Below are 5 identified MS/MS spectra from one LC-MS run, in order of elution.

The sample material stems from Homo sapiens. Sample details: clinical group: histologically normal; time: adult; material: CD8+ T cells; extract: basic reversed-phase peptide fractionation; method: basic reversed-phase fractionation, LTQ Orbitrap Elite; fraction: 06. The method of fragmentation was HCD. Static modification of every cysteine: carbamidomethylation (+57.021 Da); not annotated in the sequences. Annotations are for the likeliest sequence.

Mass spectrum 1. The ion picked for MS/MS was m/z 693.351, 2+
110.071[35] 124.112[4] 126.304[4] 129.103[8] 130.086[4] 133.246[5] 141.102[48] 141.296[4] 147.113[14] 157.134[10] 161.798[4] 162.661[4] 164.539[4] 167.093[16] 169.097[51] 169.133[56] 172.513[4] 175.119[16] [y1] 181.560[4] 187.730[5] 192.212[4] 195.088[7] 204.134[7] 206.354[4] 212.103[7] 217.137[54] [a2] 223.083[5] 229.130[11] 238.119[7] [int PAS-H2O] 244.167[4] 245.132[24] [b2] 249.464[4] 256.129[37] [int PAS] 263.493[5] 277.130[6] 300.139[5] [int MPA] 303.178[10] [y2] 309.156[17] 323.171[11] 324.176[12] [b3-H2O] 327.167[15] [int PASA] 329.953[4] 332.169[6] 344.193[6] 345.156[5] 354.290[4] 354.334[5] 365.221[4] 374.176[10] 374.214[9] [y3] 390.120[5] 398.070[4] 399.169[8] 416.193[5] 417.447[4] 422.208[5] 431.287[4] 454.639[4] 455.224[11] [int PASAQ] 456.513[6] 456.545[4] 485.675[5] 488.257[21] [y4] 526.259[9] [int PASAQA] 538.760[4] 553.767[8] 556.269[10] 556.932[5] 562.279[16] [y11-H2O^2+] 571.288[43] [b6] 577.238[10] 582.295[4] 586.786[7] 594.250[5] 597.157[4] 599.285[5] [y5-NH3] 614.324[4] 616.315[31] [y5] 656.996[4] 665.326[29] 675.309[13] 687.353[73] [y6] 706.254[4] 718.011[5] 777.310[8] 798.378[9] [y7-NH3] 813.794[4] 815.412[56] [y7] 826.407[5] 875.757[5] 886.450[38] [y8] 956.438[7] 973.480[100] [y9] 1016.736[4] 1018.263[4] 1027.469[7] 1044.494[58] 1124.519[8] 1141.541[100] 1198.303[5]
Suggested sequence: LMPASAQAQNAQR - secure, 99%
PTMs: none | Elemental formula: C56H96N20O19S | From protein: Mastermind-like protein 1 (MAML1, Q92585) | Taxon: Homo sapiens | Residues the ladder does not order: L1-M2, P3-A4

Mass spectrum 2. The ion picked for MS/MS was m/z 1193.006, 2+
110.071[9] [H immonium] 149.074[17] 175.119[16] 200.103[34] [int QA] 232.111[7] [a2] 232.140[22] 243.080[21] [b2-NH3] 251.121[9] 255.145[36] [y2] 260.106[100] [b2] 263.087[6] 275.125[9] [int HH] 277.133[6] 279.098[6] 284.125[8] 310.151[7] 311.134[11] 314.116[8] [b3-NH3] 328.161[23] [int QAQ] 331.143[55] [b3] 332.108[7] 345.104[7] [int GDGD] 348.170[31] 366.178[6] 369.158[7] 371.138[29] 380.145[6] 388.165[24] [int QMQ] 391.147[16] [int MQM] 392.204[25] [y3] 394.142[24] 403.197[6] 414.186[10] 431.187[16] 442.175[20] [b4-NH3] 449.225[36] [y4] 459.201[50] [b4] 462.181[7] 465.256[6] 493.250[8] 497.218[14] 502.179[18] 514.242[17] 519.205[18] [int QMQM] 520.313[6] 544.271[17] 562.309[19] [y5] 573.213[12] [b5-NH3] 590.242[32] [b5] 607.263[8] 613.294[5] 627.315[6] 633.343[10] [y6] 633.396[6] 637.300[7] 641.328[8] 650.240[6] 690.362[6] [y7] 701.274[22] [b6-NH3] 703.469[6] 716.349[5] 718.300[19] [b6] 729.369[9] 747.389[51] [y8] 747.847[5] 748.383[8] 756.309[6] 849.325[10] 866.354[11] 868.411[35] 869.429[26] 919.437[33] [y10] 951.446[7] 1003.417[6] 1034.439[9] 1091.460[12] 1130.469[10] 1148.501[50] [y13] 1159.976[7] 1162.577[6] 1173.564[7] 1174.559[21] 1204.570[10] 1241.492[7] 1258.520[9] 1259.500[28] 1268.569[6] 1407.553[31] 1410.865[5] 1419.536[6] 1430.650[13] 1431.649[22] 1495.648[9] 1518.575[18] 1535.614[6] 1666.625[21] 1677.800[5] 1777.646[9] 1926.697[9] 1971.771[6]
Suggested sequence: MQAQMQMQMQGGDGDGGALGHHV via the M+1 peak - probable, 85%
PTMs: none | Elemental formula: C94H150N32O33S4 | From protein: Septin-2 (SEPTIN2, Q15019) | Taxon: Homo sapiens | Residues the ladder does not order: M1-Q2, M7-Q10, G11-D13, G14-D15, H22-V23

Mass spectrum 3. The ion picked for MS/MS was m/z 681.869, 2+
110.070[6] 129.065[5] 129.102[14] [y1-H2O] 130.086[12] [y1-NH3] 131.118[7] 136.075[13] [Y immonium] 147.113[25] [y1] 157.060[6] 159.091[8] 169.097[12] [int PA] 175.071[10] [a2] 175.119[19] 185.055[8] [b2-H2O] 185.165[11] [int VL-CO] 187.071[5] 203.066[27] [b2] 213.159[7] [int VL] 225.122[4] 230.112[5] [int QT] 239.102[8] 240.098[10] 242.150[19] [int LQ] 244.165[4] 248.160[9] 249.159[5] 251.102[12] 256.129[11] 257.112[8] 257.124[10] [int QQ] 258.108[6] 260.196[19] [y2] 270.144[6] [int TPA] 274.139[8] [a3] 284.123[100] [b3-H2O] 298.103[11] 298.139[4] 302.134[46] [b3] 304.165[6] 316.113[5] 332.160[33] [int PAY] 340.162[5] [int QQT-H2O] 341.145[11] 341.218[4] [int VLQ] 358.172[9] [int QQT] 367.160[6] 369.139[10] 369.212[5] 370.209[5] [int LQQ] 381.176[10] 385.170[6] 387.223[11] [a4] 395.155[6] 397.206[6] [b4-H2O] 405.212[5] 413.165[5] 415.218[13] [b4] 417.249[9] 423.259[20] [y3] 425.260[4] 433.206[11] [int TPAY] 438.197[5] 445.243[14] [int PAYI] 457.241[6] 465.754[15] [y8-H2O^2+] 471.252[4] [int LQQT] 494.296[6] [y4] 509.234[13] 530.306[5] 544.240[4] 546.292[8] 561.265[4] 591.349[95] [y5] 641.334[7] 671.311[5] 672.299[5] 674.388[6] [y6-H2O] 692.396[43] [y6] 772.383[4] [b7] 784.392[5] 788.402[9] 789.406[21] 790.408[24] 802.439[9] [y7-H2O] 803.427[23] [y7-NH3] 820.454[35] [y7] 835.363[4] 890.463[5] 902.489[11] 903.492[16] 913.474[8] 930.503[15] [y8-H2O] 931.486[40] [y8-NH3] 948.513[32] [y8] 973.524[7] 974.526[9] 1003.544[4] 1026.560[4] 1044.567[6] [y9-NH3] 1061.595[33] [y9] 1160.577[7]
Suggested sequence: N(deam)SVLQQTPAYIK - secure, 99%
PTMs: deamidation on N1 | Elemental formula: C61H99N15O20 | Residues the ladder does not order: N1-S2

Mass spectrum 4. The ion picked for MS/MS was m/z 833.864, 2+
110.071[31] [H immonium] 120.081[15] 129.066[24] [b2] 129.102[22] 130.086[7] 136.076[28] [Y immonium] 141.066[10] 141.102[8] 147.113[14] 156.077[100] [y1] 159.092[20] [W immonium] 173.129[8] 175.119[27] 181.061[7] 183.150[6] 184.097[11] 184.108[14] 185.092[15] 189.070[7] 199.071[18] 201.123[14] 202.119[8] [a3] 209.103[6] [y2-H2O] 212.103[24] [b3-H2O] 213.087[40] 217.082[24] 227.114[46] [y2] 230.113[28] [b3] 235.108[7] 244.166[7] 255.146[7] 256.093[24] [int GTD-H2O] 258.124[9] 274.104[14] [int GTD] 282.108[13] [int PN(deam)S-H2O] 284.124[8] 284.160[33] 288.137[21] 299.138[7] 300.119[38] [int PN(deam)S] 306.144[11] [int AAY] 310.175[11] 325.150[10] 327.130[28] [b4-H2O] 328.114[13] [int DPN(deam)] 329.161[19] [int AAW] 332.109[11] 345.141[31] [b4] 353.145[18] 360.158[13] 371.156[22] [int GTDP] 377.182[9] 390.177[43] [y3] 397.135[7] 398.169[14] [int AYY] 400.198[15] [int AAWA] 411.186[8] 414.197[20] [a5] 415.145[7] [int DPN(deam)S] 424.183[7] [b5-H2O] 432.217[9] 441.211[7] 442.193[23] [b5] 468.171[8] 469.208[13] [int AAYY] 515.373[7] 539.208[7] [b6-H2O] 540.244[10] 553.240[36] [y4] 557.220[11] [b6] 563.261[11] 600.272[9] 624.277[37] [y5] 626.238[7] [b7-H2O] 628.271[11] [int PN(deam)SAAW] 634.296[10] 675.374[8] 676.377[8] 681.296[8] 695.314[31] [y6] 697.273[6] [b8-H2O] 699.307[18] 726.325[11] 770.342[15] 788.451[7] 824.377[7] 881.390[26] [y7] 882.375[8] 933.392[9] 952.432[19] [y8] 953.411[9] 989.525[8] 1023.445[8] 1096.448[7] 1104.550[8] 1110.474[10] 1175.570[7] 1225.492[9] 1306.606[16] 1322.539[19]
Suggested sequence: AGTDPN(deam)SAAWAAYYAH - secure, 98%
PTMs: deamidation on N6 | Elemental formula: C75H99N19O25 | From protein: Far upstream element-binding protein 1 (FUBP1, Q96AE4) | Taxon: Homo sapiens | Residues the ladder does not order: A1-G2, S7-A8

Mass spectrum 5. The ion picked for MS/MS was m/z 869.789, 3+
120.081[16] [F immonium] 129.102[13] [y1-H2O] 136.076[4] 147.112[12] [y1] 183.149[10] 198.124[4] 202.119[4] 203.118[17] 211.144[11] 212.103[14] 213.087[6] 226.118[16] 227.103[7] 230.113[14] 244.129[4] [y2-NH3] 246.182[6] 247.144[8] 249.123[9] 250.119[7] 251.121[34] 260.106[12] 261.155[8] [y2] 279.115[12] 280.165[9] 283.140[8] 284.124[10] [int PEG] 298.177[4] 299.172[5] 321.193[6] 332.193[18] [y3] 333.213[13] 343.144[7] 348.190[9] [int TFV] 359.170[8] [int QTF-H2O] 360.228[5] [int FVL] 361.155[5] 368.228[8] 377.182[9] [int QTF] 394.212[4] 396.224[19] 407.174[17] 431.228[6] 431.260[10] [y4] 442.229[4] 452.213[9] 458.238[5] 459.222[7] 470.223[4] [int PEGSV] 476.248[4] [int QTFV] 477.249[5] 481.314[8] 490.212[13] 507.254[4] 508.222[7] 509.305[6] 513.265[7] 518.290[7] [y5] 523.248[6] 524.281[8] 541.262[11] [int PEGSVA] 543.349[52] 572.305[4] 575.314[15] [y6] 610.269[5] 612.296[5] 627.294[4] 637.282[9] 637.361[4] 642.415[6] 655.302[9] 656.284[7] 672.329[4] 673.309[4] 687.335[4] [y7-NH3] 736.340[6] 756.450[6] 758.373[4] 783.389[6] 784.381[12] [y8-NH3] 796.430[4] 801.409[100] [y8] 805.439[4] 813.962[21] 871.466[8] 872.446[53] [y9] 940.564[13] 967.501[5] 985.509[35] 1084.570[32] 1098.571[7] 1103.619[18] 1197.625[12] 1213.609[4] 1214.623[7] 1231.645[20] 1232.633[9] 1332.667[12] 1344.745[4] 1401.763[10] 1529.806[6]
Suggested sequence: NNQALRRFM(ox)QTFVLAPEGSVANK - probable, 90%
PTMs: oxidation on M9 | Elemental formula: C113H183N35O34S | From protein: Ras GTPase-activating protein-binding protein 1 (G3BP1, Q13283) | Taxon: Homo sapiens | Residues the ladder does not order: N1-L14, P16-E17